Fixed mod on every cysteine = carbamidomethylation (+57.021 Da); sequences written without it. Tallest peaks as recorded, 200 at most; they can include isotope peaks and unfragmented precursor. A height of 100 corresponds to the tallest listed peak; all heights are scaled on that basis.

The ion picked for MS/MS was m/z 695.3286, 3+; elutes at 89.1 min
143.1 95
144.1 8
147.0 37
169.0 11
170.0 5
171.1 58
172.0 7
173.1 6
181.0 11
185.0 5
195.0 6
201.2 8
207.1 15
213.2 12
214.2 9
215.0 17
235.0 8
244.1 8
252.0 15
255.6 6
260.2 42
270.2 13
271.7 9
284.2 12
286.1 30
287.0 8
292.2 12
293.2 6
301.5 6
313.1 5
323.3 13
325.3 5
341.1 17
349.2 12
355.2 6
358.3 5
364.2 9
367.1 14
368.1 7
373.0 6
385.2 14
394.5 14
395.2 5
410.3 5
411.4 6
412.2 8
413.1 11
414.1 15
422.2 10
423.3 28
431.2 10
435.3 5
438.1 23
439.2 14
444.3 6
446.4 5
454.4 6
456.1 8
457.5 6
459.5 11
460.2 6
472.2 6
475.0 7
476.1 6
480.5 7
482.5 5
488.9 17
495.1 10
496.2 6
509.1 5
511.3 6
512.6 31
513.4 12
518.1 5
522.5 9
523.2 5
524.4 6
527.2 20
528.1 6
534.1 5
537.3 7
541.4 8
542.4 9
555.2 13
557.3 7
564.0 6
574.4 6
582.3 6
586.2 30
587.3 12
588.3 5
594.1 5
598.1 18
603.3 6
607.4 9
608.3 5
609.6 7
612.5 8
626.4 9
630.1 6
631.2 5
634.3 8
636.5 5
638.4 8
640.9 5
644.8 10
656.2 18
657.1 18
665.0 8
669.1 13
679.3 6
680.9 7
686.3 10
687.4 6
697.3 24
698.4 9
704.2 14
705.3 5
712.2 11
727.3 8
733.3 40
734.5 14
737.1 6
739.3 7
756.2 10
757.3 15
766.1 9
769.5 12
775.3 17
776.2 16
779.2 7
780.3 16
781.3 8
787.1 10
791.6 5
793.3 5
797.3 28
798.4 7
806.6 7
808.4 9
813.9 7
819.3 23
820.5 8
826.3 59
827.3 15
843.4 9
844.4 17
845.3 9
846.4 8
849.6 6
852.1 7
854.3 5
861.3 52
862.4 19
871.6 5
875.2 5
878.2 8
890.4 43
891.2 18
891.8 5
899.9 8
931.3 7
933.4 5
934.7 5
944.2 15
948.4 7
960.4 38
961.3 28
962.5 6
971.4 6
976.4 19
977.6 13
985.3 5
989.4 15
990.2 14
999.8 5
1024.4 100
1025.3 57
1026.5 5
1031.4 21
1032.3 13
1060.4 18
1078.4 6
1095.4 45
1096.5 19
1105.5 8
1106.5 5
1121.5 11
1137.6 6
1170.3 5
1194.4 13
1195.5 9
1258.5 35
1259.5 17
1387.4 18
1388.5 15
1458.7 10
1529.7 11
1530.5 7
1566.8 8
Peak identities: 147.0 -> y1, 260.2 -> y2, 423.3 -> y3, 586.2 -> y4, 733.3 -> y5, 367.1 -> y5++, 861.3 -> y6, 431.2 -> y6++, 1024.4 -> y7, 512.6 -> y7++, 1095.4 -> y8, 1258.5 -> y9, 1458.7 -> y11, 1529.7 -> y12, 899.9 -> y15++, 171.1 -> b2, 286.1 -> b3, 555.2 -> b6, 826.3 -> b9, 414.1 -> b9++, 989.4 -> b10, 495.1 -> b10++, 1060.4 -> b11, 843.4 -> y6-H2O, 844.4 -> y6-NH3, 1078.4 -> y8-NH3, 679.3 -> b8-H2O, 960.4 -> b17-H2O++, 143.1 -> a2, 527.2 -> a6, 587.3 -> y4 M+1, 734.5 -> y5 M+1, 827.3 -> b9 M+1, 845.3 -> y6-NH3 M+1, 862.4 -> y6 M+1, 1025.3 -> y7 M+1, 1096.5 -> y8 M+1, 1259.5 -> y9 M+1
Best candidate: AVDPATAAEYAYQM[+15.9949]YYLK
Certainty: 99%
PTMs: oxidation on M14
Elemental formula: C96H138N20O30S
Bonds covered: 13 of 17
Organism: Filifactor alocis
Observed mass: 2082.964 Da
Order not shown by the fragments: A1-V2, P4-T6, A8-E9

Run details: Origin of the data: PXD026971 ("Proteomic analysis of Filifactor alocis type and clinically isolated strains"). Species: Filifactor alocis. Sample conditions: material: cells; medium: fastidious anaerobe agar; time: 3 days; extract: tryptic digest (PreOmics iST). The protein sample was treated with trypsin for digestion. Fragmentation was carried out by HCD, with Orbitrap Fusion as the instrument. Fragment m/z values are accurate only to about 0.5.